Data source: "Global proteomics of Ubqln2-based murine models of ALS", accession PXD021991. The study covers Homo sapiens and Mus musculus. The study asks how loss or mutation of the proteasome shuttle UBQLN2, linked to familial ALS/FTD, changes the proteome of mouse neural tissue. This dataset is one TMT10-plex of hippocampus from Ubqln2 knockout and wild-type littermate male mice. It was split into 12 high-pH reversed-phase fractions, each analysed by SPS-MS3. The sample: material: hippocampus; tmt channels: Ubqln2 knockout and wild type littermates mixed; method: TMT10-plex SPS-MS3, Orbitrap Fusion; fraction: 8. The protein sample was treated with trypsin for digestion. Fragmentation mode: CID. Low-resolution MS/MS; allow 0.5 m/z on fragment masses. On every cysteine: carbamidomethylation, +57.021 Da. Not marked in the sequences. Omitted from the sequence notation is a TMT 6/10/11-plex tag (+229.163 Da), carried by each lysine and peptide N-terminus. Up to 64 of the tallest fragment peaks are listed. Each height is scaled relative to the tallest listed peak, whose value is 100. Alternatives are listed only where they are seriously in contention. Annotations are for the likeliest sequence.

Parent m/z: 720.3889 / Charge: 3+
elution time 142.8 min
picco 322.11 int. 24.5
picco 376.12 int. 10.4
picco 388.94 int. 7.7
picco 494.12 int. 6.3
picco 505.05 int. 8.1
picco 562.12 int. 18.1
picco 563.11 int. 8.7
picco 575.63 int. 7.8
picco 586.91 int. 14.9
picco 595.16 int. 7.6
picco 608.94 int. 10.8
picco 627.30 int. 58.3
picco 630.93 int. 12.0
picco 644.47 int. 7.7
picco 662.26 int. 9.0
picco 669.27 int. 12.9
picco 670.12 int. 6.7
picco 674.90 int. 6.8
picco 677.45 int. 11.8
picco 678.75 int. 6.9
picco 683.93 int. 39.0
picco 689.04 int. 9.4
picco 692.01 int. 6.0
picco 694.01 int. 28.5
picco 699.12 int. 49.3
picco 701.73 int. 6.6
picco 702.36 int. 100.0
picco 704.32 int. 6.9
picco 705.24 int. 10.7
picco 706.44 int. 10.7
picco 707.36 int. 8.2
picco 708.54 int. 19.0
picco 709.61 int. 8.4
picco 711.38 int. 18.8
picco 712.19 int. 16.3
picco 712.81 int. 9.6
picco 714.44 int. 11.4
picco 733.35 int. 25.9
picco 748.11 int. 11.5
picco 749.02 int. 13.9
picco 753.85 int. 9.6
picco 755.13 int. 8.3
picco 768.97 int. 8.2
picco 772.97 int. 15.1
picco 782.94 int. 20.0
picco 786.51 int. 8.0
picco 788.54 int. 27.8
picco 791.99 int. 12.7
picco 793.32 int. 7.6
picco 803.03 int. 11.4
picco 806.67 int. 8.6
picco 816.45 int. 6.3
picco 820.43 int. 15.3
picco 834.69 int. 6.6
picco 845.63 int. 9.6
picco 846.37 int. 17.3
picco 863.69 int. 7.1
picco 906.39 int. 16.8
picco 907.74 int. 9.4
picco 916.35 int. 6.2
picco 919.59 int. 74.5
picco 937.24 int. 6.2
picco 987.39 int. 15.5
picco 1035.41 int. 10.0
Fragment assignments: 322.11 -> y2 +FR; 494.12 -> y4 +GD; 595.16 -> y5 +T; 793.32 -> y7 +VV; 906.39 -> y8 +I; 1035.41 -> y9 +E; 586.91 -> y10++ +H; 678.75 -> y12++ +LA; 916.35 -> b7; 987.39 -> b8 +A; 627.30 -> b10++ +HE; 683.93 -> b11++ +I; 733.35 -> b12++ +V; 782.94 -> b13++ +V; 919.59 -> b16++ +TGD; 674.90 -> b11-H2O++; 704.32 -> a5
ID: GVTNMALAHEIVVTGDFR (confident)
Precursor mass error: +1.9 ppm
Matched intensity: 35%
Source protein: T-complex protein 11-like protein 1 (Tcp11l1, Q8BTG3)
Residues: 72-89
Organism: Mus musculus